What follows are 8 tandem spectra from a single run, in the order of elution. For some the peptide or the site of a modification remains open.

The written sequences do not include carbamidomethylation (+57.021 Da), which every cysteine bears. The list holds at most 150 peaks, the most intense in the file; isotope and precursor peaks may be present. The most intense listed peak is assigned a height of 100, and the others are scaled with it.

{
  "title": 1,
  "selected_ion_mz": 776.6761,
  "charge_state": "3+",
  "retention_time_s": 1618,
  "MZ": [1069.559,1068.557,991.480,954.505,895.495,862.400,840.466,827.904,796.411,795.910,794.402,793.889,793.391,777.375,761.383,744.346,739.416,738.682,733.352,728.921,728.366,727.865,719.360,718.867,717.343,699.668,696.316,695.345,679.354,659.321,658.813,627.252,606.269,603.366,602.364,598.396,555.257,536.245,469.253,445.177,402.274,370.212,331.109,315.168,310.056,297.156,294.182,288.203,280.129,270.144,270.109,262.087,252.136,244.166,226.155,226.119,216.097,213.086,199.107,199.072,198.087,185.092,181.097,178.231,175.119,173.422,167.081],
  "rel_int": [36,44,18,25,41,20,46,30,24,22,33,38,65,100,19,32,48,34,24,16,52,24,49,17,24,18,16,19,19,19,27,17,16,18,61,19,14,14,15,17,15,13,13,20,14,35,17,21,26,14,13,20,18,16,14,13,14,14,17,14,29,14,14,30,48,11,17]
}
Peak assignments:
m/z 175.12: y1 +R
m/z 288.20: y2 +L
m/z 602.36: y5 +SNI
m/z 739.42: y6 +H
m/z 370.21: y6++
m/z 840.47: y7 +T
m/z 954.51: y8 +N
m/z 1068.56: y9 +N
m/z 658.81: y11++ +TM[Oxidation]
m/z 793.39: y14++ +PTA
m/z 216.10: b2 +QS
m/z 315.17: b3 +V
m/z 469.25: y8-NH3++
m/z 827.90: y15-H3PO4++
m/z 198.09: b2-H2O
m/z 199.07: b2-NH3
m/z 297.16: b3-H2O
m/z 445.18: b4-NH3
m/z 252.14: int. PTA-H2O
m/z 270.14: int. PTA
m/z 603.37: y5 13C
m/z 793.89: y14++ 13C
m/z 1069.56: y9 13C
Sequence: QSVM[Oxidation]NS[Phospho]PTATM[Oxidation]NNTHSNILR
Confidence in the match: secure
Close rivals: none
Modified residues: oxidation on M4, phosphorylation on S6 and oxidation on M11 | Formula: C89H151N30O37PS2 | Theoretical neutral mass: 2327.0035 Da | Intensity explained: 41% | Protein: Glutamate receptor ionotropic, NMDA 2B (Grin2b, Q01097)

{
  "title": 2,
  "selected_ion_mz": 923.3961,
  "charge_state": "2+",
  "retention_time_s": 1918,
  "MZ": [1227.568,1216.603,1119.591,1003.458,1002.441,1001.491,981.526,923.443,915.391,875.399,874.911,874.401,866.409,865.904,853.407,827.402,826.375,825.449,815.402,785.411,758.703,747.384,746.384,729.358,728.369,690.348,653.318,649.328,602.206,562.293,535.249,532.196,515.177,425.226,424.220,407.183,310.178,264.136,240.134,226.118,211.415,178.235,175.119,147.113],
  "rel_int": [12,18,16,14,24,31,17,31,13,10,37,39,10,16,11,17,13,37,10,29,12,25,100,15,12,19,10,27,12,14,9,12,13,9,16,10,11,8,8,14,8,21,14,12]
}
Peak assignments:
m/z 147.11: y1 +K
m/z 310.18: y2 +Y
m/z 424.22: y3 +N
m/z 649.33: y5 +PQ
m/z 746.38: y6 +P
m/z 1227.57: y9 +KWS[Phospho]
m/z 532.20: b6
m/z 535.25: y4-NH3
m/z 729.36: y6-NH3
m/z 815.40: y7-H3PO4
m/z 1001.49: y8-H3PO4
m/z 1216.60: y10-H3PO4
m/z 515.18: b6-NH3
m/z 602.21: b7-NH3
m/z 915.39: b9-H2O
m/z 1002.44: b10-H3PO4
m/z 874.40: p-H3PO4++
m/z 226.12: int. PQ
m/z 425.23: y3 13C
m/z 747.38: y6 13C
Sequence: GSSDNASKWS[Phospho]PPQNYK
Confidence in the match: secure
Close rivals: none
Modified residues: phosphorylation on S10 | Formula: C76H113N22O30P | Theoretical neutral mass: 1844.7731 Da | Intensity explained: 52% | Protein: Abscission/NoCut checkpoint regulator (Zfyve19, Q9DAZ9)

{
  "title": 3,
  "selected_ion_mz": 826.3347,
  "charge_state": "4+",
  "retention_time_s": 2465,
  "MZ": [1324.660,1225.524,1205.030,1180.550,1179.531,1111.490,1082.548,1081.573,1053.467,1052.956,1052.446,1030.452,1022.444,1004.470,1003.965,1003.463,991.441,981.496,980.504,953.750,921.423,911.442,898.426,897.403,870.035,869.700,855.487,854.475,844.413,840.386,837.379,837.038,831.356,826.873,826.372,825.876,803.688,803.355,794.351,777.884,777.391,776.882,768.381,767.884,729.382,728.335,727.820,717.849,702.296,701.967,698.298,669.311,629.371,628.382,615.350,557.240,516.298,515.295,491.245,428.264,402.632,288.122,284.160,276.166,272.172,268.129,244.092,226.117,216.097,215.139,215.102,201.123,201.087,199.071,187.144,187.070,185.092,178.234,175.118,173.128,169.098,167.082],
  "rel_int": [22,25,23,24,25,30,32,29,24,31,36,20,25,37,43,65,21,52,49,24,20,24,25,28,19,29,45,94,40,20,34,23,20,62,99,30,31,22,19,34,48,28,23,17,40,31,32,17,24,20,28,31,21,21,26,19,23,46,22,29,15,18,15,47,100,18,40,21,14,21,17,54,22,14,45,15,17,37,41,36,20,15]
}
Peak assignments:
m/z 175.12: y1 +R
m/z 276.17: y2 +T
m/z 615.35: y5 +PLE
m/z 729.38: y6 +N
m/z 844.41: y7 +D
m/z 491.25: y8++ +H
m/z 727.82: y12++
m/z 1052.45: y17++
m/z 701.97: y17+++
m/z 869.70: y22+++
m/z 215.10: b2 +VD
m/z 1225.52: y10-NH3
m/z 840.39: y14-H3PO4++
m/z 1003.46: y17-H3PO4++
m/z 1111.49: y19-H3PO4++
m/z 702.30: y17+++ 13C
m/z 870.04: y22+++ 13C
m/z 1003.97: y17-H3PO4++ 13C
m/z 1004.47: y17-H3PO4++ 13C2
m/z 1052.96: y17++ 13C
Sequence: VDNSS[Phospho]LTGESEPQTRS[Phospho]PDCTHDNPLETR
Confidence in the match: outside chance
Close rivals: VDNS[Phospho]SLTGESEPQTRS[Phospho]PDCTHDNPLETR, outside chance; VDNSSLT[Phospho]GESEPQTRS[Phospho]PDCTHDNPLETR, outside chance

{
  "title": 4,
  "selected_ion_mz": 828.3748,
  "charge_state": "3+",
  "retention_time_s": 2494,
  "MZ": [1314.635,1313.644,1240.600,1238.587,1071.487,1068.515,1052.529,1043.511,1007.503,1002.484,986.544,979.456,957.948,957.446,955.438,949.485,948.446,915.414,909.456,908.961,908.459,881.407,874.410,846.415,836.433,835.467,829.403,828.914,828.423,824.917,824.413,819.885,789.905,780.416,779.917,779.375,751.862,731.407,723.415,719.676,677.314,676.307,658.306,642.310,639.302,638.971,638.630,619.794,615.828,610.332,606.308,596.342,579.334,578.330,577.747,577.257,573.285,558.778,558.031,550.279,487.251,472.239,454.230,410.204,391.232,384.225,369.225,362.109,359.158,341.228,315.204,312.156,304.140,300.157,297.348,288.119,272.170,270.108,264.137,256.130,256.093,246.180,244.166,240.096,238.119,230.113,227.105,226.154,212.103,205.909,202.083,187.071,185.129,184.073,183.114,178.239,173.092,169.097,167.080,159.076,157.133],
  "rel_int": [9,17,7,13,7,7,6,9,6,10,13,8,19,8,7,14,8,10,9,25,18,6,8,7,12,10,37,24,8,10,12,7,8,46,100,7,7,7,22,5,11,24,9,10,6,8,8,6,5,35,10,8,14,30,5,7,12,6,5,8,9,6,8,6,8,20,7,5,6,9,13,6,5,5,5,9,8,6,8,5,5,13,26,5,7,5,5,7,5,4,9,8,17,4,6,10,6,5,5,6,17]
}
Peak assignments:
m/z 315.20: y3 +PAK
m/z 676.31: y6 +PPS[Phospho]
m/z 846.42: y8 +GL
m/z 1240.60: y12
m/z 185.13: b2 +LA
m/z 472.24: b5 +TGE
m/z 384.23: y4-H3PO4
m/z 578.33: y6-H3PO4
m/z 658.31: y6-H2O
m/z 835.47: y9-H3PO4
m/z 789.91: y16-H3PO4++
m/z 957.45: y19-H3PO4++
m/z 454.23: b5-H2O
m/z 157.13: a2
m/z 579.33: y6-H3PO4 13C
m/z 677.31: y6 13C
Sequence: LATGEPAS[Phospho]PHDSLGHSGLPPS[Phospho]PAK
Confidence in the match: favoured
Close rivals: LATGEPASPHDS[Phospho]LGHSGLPPS[Phospho]PAK, outside chance
Protein: Voltage-dependent P/Q-type calcium channel subunit alpha-1A (Cacna1a, P97445)

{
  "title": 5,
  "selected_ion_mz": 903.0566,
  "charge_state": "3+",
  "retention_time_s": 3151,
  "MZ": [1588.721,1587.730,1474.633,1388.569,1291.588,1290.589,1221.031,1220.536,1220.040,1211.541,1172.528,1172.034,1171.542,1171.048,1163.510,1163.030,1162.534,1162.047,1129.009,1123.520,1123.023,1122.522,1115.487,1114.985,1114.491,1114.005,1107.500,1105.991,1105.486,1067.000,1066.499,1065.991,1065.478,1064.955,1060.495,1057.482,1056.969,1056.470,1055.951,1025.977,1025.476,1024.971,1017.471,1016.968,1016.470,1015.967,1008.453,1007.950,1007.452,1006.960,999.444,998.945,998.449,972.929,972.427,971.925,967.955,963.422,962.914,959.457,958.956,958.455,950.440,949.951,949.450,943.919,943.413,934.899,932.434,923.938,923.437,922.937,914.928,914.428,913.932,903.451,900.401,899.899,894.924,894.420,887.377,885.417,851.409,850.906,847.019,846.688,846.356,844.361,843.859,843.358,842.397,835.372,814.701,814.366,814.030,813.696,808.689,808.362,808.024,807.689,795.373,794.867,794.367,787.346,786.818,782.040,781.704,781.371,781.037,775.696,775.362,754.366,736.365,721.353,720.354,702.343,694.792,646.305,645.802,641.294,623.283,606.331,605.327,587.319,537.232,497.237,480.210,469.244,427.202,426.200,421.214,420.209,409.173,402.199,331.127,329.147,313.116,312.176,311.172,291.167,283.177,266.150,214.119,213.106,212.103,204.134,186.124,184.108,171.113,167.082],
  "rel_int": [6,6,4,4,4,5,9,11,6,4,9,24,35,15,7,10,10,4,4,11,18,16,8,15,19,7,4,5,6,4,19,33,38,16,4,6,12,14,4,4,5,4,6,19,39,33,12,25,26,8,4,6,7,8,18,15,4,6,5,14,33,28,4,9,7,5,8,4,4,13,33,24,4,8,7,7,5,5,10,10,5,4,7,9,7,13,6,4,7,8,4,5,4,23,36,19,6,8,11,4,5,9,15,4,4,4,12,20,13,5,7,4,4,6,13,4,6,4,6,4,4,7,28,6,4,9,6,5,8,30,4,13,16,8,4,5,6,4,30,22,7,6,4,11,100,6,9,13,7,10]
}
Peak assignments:
m/z 204.13: y2 +GK
m/z 291.17: y3 +S
m/z 420.21: y4 +E
m/z 605.33: y6 +GK
m/z 720.35: y7 +D
m/z 1388.57: y12
m/z 694.79: y12++
m/z 846.36: y23+++
m/z 171.11: b2 +AV
m/z 186.12: y2-H2O
m/z 402.20: y4-H2O
m/z 587.32: y6-H2O
m/z 702.34: y7-H2O
m/z 1060.50: y10-H3PO4
m/z 1290.59: y12-H3PO4
m/z 645.80: y12-H3PO4++
m/z 786.82: y14-H3PO4++
m/z 843.36: y15-H3PO4++
m/z 899.90: y16-H3PO4++
m/z 943.41: y17-H3PO4++
m/z 971.93: y18-H3PO4++
m/z 1007.45: y19-H3PO4++
m/z 1064.96: y20-H3PO4++
m/z 1114.49: y21-H3PO4++
m/z 1220.04: y23-H3PO4++
m/z 794.37: b9-NH3
m/z 311.17: int. VPN
m/z 329.15: int. NVD
m/z 331.13: int. DAGS
m/z 426.20: int. PNVD
m/z 497.24: int. PNVDA
m/z 312.18: int. VPN 13C
m/z 421.21: y4 13C
m/z 427.20: int. PNVD 13C
m/z 606.33: y6 13C
m/z 646.31: y12-H3PO4++ 13C
m/z 721.35: y7 13C
m/z 795.37: b9-NH3 13C
m/z 843.86: y15-H3PO4++ 13C
m/z 844.36: y15-H3PO4++ 13C2
m/z 846.69: y23+++ 13C
m/z 847.02: y23+++ 13C2
m/z 900.40: y16-H3PO4++ 13C
m/z 943.92: y17-H3PO4++ 13C
m/z 972.43: y18-H3PO4++ 13C
m/z 972.93: y18-H3PO4++ 13C2
m/z 1007.95: y19-H3PO4++ 13C
m/z 1008.45: y19-H3PO4++ 13C2
m/z 1114.99: y21-H3PO4++ 13C
m/z 1115.49: y21-H3PO4++ 13C2
m/z 1220.54: y23-H3PO4++ 13C
m/z 1221.03: y23-H3PO4++ 13C2
m/z 1291.59: y12-H3PO4 13C
Sequence: AVPNVDAGSIIS[Phospho]DTERS[Phospho]DDGKESGK
Confidence in the match: probable
Close rivals: AVPNVDAGSIIS[Phospho]DT[Phospho]ERSDDGKESGK, outside chance
Modified residues: phosphorylation on S12 and phosphorylation on S17 | Formula: C103H173N31O50P2 | Theoretical neutral mass: 2706.1423 Da | Intensity explained: 32% | Protein: Neurobeachin (Nbea, Q9EPN1)

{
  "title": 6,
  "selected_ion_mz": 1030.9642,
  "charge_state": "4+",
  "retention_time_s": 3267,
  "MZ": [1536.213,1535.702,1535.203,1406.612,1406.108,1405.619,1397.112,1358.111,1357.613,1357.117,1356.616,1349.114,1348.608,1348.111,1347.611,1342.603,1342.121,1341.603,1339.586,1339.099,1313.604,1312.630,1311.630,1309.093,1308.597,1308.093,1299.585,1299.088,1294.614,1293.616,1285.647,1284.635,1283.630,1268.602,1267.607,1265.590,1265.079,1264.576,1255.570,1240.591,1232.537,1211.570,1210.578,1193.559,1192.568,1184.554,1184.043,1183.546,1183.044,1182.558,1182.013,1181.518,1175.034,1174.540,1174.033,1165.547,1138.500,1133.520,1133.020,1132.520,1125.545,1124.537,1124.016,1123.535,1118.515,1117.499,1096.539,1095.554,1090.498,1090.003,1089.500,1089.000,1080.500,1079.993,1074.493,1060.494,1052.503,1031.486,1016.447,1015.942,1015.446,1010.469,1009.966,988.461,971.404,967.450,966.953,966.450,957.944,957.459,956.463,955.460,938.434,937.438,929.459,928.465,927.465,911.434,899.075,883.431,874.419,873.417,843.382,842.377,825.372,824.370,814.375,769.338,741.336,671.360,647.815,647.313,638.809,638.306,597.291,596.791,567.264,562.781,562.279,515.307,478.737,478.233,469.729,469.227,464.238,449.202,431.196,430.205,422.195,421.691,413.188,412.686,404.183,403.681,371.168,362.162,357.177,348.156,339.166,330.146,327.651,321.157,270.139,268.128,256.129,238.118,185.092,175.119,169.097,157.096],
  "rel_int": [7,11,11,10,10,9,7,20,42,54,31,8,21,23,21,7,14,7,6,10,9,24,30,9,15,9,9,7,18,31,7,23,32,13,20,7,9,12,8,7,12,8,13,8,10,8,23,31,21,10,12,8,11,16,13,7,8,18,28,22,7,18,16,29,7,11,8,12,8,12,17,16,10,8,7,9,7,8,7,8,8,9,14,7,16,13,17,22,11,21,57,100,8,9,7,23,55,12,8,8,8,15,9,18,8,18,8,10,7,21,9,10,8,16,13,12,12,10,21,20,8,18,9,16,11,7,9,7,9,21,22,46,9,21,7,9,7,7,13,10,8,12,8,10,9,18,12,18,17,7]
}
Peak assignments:
m/z 175.12: y1 +R
m/z 515.31: y4 +PSR
m/z 769.34: y6 +SS[Phospho]
m/z 971.40: y8 +SD
m/z 1015.45: y18++
m/z 1181.52: y22++
m/z 1405.62: y26++
m/z 430.21: b4
m/z 567.26: b5 +H
m/z 327.65: b6++ +S
m/z 741.34: b7 +S
m/z 371.17: b7++
m/z 842.38: b8 +T
m/z 421.69: b8++
m/z 955.46: b9 +L
m/z 478.23: b9++
m/z 1052.50: b10 +P
m/z 1123.54: b11 +A
m/z 562.28: b11++
m/z 1210.58: b12 +S
m/z 1311.63: b13 +T
m/z 671.36: y6-H3PO4
m/z 873.42: y8-H3PO4
m/z 1117.50: y10-H3PO4
m/z 966.45: y18-H3PO4++
m/z 1009.97: y19-H3PO4++
m/z 1060.49: y20-H3PO4++
m/z 1089.00: y21-H3PO4++
m/z 1132.52: y22-H3PO4++
m/z 1183.04: y23-H3PO4++
m/z 1264.58: y24-H3PO4++
m/z 1308.09: y25-H3PO4++
m/z 1356.62: y26-H3PO4++
m/z 362.16: b7-H2O++
m/z 824.37: b8-H2O
m/z 412.69: b8-H2O++
m/z 937.44: b9-H2O
m/z 469.23: b9-H2O++
m/z 1192.57: b12-H2O
m/z 596.79: b12-H2O++
m/z 597.29: b12-NH3++
m/z 1293.62: b13-H2O
m/z 647.31: b13-H2O++
m/z 927.47: a9
m/z 1095.55: a11
m/z 1283.63: a13
m/z 157.10: int. PS-CO
m/z 169.10: int. PA
m/z 185.09: int. PS
m/z 238.12: int. PAS-H2O
m/z 256.13: int. PAS
m/z 330.15: int. PSY-H2O
m/z 348.16: int. PSY
m/z 357.18: int. PAST
m/z 449.20: int. TPSY
m/z 413.19: b8-H2O++ 13C
m/z 422.20: b8++ 13C
m/z 469.73: b9-H2O++ 13C
m/z 478.74: b9++ 13C
m/z 562.78: b11++ 13C
m/z 647.82: b13-H2O++ 13C
m/z 825.37: b8-H2O 13C
m/z 843.38: b8 13C
m/z 874.42: y8-H3PO4 13C
m/z 928.47: a9 13C
m/z 938.43: b9-H2O 13C
m/z 956.46: b9 13C
m/z 957.46: b9 13C2
m/z 966.95: y18-H3PO4++ 13C
m/z 967.45: y18-H3PO4++ 13C2
m/z 1010.47: y19-H3PO4++ 13C
m/z 1015.94: y18++ 13C
m/z 1016.45: y18++ 13C2
m/z 1089.50: y21-H3PO4++ 13C
m/z 1090.00: y21-H3PO4++ 13C2
m/z 1090.50: y21-H3PO4++ 13C3
m/z 1124.54: b11 13C
m/z 1125.55: b11 13C2
m/z 1133.02: y22-H3PO4++ 13C
m/z 1133.52: y22-H3PO4++ 13C2
m/z 1182.01: y22++ 13C
m/z 1183.55: y23-H3PO4++ 13C
m/z 1184.04: y23-H3PO4++ 13C2
m/z 1184.55: y23-H3PO4++ 13C3
m/z 1265.08: y24-H3PO4++ 13C
m/z 1265.59: y24-H3PO4++ 13C2
m/z 1284.64: a13 13C
m/z 1285.65: a13 13C2
m/z 1294.61: b13-H2O 13C
m/z 1308.60: y25-H3PO4++ 13C
m/z 1309.09: y25-H3PO4++ 13C2
m/z 1312.63: b13 13C
m/z 1357.12: y26-H3PO4++ 13C
m/z 1357.61: y26-H3PO4++ 13C2
m/z 1358.11: y26-H3PO4++ 13C3
m/z 1406.11: y26++ 13C
m/z 1406.61: y26++ 13C2
Sequence: SRGEHSSTLPASTPSYTSGTSPTSLSSLEEDSDSS[Phospho]PSRR
Confidence in the match: favoured
Close rivals: SRGEHSSTLPASTPSYTSGTSPTSLSSLEEDSDS[Phospho]SPSRR, outside chance
Protein: Protein bassoon (Bsn, O88737)

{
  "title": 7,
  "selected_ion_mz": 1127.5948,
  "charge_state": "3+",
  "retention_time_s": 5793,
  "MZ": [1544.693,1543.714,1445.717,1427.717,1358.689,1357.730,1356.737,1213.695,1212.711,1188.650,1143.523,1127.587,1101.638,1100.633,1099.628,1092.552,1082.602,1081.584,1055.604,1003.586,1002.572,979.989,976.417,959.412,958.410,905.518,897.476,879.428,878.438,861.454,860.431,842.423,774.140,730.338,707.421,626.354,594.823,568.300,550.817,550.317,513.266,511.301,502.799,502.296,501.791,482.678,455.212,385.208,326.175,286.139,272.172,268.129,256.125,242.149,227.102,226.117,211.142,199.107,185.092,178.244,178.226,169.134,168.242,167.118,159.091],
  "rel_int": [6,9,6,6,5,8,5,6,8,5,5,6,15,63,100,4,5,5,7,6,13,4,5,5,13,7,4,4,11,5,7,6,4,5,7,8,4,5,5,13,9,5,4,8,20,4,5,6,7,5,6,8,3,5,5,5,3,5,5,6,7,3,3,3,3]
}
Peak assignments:
m/z 511.30: y5
m/z 707.42: y7 +PV
m/z 905.52: y9 +PT
m/z 1002.57: y10 +P
m/z 501.79: y10++
m/z 1099.63: y11 +P
m/z 550.32: y11++
m/z 1212.71: y12 +L
m/z 976.42: b9
m/z 1543.71: b14
m/z 1082.60: y11-NH3
m/z 878.44: b9-H3PO4
m/z 958.41: b9-H2O
m/z 1445.72: b14-H3PO4
m/z 1127.59: p+++
m/z 185.09: int. PS
m/z 199.11: int. PT
m/z 211.14: int. LP
m/z 242.15: int. QL
m/z 268.13: int. PST-H2O
m/z 286.14: int. PST
m/z 385.21: int. PSTV
m/z 455.21: int. PLDE
m/z 513.27: int. PSTVQ
m/z 568.30: int. PLDEL
m/z 626.35: int. PSTVQL
m/z 502.30: y10++ 13C
m/z 502.80: y10++ 13C2
m/z 550.82: y11++ 13C
m/z 959.41: b9-H2O 13C
m/z 1100.63: y11 13C
m/z 1101.64: y11 13C2
Sequence: HGLS[Phospho]SVDSLPLDELPSTVQLLPPPTPVPAPAR
Confidence in the match: uncertain
Close rivals: HGLSS[Phospho]VDSLPLDELPSTVQLLPPPTPVPAPAR, uncertain; HGLSSVDS[Phospho]LPLDELPSTVQLLPPPTPVPAPAR, outside chance
Protein: Proline-rich transmembrane protein 3 (Prrt3, Q6PE13)

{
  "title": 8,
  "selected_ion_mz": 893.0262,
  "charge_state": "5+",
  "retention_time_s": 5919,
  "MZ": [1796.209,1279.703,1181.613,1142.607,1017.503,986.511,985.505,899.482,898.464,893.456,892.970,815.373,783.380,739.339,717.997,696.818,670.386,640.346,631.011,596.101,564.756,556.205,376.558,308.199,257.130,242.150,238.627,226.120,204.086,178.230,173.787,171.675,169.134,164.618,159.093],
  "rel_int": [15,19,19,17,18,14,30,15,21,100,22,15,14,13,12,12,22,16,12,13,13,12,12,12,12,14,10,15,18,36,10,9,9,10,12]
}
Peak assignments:
m/z 670.39: y6
m/z 898.46: y8 +PM
m/z 985.51: y9 +S
m/z 1181.61: y11 +PV
m/z 242.15: b2 +QL
m/z 986.51: y9 13C
Sequence: QLTACPELPHNVQEILGLAQPEEPSS[Phospho]PS[Phospho]PPVSPMPLSPTR
Confidence in the match: outside chance
Close rivals: QLTACPELPHNVQEILGLAQPEEPS[Phospho]S[Phospho]PSPPVSPMPLSPTR, outside chance; QLTACPELPHNVQEILGLAQPEEPS[Phospho]SPS[Phospho]PPVSPMPLSPTR, outside chance; QLT[Phospho]ACPELPHNVQEILGLAQPEEPSSPS[Phospho]PPVSPMPLSPTR, outside chance

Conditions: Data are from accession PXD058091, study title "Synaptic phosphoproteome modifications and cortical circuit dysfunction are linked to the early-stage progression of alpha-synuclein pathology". Sample from Mus musculus. Experimental condition: strain: C57; material: sensorimotor cortex homogenate; treatment: monomeric alpha-synuclein (control); time: 3 months post-injection; extract: phosphopeptide enrichment (PolyMAC). The peptides result from digestion with trypsin. The fragmentation method was HCD, and the measurements were made on Orbitrap Fusion Lumos.